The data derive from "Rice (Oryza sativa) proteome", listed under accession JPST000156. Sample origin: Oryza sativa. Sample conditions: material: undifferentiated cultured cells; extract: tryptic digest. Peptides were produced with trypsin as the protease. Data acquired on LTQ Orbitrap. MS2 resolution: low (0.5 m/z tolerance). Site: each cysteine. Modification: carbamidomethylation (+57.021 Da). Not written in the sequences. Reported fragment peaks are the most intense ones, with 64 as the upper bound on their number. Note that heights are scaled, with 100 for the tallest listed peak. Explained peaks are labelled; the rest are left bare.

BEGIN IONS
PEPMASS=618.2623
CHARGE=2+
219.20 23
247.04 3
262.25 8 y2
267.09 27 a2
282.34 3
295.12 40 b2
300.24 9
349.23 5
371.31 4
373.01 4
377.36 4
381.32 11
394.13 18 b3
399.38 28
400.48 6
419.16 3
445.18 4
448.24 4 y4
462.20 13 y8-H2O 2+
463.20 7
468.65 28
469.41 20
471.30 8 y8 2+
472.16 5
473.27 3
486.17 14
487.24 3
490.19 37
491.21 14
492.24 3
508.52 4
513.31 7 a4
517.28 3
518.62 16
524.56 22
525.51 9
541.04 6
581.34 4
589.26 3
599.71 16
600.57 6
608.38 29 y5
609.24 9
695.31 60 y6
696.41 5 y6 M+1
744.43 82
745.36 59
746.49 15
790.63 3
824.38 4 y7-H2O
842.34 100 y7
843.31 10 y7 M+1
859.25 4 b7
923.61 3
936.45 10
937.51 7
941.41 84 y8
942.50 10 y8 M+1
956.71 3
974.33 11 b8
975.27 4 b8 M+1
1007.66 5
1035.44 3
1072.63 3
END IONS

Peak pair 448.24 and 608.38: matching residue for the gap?
They sit 160.14 apart, and that matches cysteine (C) with carbamidomethylation (residue mass 160.03).

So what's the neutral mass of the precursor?
Neutral mass = 2 × (m/z − 1.00728) = 1234.510 Da.

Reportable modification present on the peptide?
None to report.

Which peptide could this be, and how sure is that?
YMVFSCADSR
Match probability: 99%
Alternatives: nothing close

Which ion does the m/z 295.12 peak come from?
The identity of the m/z 295.12 peak is b2: the first 2 residues (YM), charge 1+.

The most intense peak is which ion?
Assignment for m/z 842.34: y7, i.e. the last 7 residues (FSCADSR), charge 1+.

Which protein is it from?
carbonic anhydrase (OsJ_02776, B9EY99), residues 515 to 524; it is shared, with other genes numbering 4.